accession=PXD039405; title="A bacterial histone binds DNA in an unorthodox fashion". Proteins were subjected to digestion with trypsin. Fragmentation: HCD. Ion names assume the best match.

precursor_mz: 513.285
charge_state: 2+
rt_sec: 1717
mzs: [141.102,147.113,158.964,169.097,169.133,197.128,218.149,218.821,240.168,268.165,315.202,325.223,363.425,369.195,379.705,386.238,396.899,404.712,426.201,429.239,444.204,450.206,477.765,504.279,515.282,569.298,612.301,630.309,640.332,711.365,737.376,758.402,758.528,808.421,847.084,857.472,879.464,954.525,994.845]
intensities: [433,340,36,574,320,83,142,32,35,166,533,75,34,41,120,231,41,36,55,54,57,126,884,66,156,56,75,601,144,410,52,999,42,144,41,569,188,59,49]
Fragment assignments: 141.10 a2, 147.11 y1, 169.10 b2, 169.13 internal PV-CO, 197.13 internal PV, 218.15 y2, 240.17 a3, 268.17 b3, 315.20 y3, 325.22 internal PVK, 379.71 y7^2, 386.24 y4, 404.71 b8^2, 429.24 y8^2, 477.77 y9^2, 504.28 prec-H2O^2, 515.28 y5, 612.30 y6-H2O, 630.31 y6, 640.33 b6, 711.37 b7, 758.40 y7, 808.42 b8, 857.47 y8, 954.53 y9
Candidate sequences: {"APVKDEAPAK": "99%"}
Calculated monoisotopic mass: 1024.5553 Da
Matched intensity: 90%
Source protein: Endonuclease/exonuclease/phosphatase domain-containing protein (Bd2360, Q6MKM8)
Taxon: Bdellovibrio bacteriovorus